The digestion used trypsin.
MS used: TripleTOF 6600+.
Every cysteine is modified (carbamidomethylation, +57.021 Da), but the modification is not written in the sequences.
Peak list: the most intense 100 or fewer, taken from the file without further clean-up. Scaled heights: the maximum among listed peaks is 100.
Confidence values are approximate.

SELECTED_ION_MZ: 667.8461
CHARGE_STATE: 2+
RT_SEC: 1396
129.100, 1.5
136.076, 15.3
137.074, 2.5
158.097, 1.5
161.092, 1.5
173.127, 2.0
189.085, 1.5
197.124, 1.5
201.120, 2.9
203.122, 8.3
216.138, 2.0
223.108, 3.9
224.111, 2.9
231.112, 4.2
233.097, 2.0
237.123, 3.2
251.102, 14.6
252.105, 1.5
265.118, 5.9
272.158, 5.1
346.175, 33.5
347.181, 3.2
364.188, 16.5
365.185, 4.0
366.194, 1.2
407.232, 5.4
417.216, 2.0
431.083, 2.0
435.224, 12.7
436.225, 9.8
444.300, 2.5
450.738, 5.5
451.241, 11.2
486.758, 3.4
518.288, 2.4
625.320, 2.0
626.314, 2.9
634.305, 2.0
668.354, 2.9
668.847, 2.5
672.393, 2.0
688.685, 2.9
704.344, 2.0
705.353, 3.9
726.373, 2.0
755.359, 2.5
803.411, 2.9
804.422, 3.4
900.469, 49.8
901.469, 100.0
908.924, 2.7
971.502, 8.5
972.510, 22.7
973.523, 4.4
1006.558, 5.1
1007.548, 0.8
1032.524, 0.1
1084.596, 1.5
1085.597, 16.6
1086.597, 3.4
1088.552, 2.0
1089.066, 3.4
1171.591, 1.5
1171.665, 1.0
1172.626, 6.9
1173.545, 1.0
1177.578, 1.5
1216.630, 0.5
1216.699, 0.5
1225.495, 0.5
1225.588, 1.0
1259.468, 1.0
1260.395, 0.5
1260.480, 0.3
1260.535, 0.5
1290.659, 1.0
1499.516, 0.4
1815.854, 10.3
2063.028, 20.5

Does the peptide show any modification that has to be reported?
Nope.

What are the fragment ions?
* 518.288 = y4
* 704.344 = y6
* 803.411 = y7
* 900.469 = y8
* 450.738 = y8++
* 971.502 = y9
* 1084.596 = y10
* 251.102 = b2
* 364.188 = b3
* 435.224 = b4
* 346.175 = b3-H2O
* 417.216 = b4-H2O
* 223.108 = a2
* 407.232 = a4
* 625.320 = int. PVADEL
* 136.076 = Y immonium
* 252.105 = b2 isotope
* 347.181 = b3-H2O isotope

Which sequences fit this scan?
#1 YSLAPVADELEK, confident, 99%

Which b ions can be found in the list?
b2, b3 and b4.

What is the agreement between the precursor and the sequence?
m/z calculated: 667.8456. Resulting error: +0.8 ppm.